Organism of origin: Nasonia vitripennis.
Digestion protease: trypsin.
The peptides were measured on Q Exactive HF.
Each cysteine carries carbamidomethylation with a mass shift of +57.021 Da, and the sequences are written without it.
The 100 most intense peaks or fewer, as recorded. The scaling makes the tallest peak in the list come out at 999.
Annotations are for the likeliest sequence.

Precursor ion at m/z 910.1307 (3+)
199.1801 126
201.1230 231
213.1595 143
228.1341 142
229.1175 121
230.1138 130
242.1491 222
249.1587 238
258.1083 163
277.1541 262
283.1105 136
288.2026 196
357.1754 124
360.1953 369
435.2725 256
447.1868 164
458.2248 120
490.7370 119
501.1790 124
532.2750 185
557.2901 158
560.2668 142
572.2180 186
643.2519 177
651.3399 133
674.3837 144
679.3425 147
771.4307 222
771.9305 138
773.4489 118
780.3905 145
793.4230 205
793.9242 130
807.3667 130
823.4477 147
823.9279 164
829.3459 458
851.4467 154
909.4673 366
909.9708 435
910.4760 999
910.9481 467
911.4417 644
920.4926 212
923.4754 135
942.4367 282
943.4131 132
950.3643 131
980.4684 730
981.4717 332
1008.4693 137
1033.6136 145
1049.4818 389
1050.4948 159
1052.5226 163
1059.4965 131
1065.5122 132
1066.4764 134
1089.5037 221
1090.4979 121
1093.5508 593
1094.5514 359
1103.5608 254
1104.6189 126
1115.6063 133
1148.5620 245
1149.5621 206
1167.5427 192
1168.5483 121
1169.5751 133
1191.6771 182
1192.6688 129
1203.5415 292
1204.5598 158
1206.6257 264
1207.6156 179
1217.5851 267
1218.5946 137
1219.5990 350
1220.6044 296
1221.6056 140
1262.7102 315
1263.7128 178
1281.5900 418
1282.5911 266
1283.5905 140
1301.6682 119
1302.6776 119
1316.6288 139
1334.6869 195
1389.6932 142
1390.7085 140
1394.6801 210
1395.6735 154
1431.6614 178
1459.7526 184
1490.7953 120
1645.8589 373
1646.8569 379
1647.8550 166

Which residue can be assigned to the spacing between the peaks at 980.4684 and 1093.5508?
The match is leucine or isoleucine (L/I): gap 113.0824, residue mass 113.0841.

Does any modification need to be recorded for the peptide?
Yes, it bears oxidation on M17.

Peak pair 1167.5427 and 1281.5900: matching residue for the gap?
The observed gap, 114.0473, agrees with the residue mass of asparagine (N), 114.0429.

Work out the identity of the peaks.
288.2026 (y(2) +LR), 435.2725 (y(3) +F), 923.4754 (y(7)), 1052.5226 (y(8) +E), 1167.5427 (y(9) +D), 1281.5900 (y(10) +N), 1394.6801 (y(11) +I), 679.3425 (b(6)), 780.3905 (b(7) +T), 980.4684 (b(9) +AE), 490.7370 (b(9)++), 1093.5508 (b(10) +L), 1206.6257 (b(11) +L), 1334.6869 (b(12) +Q), 1217.5851 (y(10)-CH4SO), 981.4717 (b(9) iso1), 1094.5514 (b(10) iso1), 1168.5483 (y(9) iso1), 1218.5946 (y(10)-CH4SO iso1), 1282.5911 (y(10) iso1), 1283.5905 (y(10) iso2), 1395.6735 (y(11) iso1)

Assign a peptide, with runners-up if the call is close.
{"LAHDELTAELLQINDEM[Oxidation]NNLFLR": "very likely, 90%"}

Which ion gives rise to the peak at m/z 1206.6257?
The signal at m/z 1206.6257 corresponds to b(11), namely the first 11 residues (LAHDELTAELL), charge 1+.

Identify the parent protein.
TOM1-like protein 2 (A0A7M7G7Z7), residues 300 to 322.

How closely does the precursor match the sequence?
m/z calculated: 910.1252. Resulting error: +6.0 ppm.